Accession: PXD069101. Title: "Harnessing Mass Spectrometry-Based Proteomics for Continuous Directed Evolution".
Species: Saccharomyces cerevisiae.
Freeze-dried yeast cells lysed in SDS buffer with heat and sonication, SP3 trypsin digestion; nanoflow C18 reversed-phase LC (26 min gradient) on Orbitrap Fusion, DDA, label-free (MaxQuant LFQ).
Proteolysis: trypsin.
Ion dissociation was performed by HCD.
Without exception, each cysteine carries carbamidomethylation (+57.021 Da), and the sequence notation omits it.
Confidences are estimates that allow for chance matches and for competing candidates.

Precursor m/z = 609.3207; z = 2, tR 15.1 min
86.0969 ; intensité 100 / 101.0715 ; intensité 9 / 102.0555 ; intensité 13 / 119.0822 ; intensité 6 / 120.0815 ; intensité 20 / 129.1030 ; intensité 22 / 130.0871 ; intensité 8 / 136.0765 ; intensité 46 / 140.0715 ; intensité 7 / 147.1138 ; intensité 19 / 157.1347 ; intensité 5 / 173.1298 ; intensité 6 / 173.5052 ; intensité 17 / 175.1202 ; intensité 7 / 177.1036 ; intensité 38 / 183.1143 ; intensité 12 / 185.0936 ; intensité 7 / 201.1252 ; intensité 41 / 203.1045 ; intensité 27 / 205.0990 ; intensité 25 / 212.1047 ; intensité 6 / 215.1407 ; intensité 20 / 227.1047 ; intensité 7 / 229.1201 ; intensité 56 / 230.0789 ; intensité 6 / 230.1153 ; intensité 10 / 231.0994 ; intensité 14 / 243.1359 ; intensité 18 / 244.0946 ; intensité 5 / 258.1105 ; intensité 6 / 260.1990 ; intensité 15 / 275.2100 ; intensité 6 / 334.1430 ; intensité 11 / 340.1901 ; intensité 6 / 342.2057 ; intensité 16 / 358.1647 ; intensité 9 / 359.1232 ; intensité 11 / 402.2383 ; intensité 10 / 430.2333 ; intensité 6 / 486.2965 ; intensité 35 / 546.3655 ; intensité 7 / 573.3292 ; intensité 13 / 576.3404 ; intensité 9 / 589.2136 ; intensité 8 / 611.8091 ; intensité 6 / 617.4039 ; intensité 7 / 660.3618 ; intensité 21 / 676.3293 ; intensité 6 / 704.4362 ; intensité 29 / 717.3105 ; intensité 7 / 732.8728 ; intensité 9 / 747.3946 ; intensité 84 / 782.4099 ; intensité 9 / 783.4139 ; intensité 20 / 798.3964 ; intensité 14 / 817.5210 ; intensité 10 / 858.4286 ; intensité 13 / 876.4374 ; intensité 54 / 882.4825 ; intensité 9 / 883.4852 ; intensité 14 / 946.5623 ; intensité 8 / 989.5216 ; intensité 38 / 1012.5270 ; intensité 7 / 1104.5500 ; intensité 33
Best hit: IDLESSSPELK
Reliability: 0.99
Modified residues: none; Precursor error: +6.7 ppm; Bonds covered: 9 of 10; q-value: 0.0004; Protein: Small ribosomal subunit protein eS7B (RPS7B, P48164); Protein positions: 25-35; Species: Saccharomyces cerevisiae
Peak labels: [(147.1138, "y1 +K"), (260.1990, "y2 +L"), (486.2965, "y4 +PE"), (573.3292, "y5 +S"), (660.3618, "y6 +S"), (747.3946, "y7 +S"), (876.4374, "y8 +E"), (989.5216, "y9 +L"), (1104.5500, "y10 +D"), (229.1201, "b2 +ID"), (342.2057, "b3 +L"), (129.1030, "y1-H2O"), (130.0871, "y1-NH3"), (858.4286, "y8-H2O"), (201.1252, "a2"), (185.0936, "SP internal"), (215.1407, "LE-CO internal"), (227.1047, "PE internal"), (243.1359, "LE internal"), (340.1901, "PEL internal"), (358.1647, "DLE internal"), (86.0969, "imm(L/I)"), (102.0555, "imm(E)")]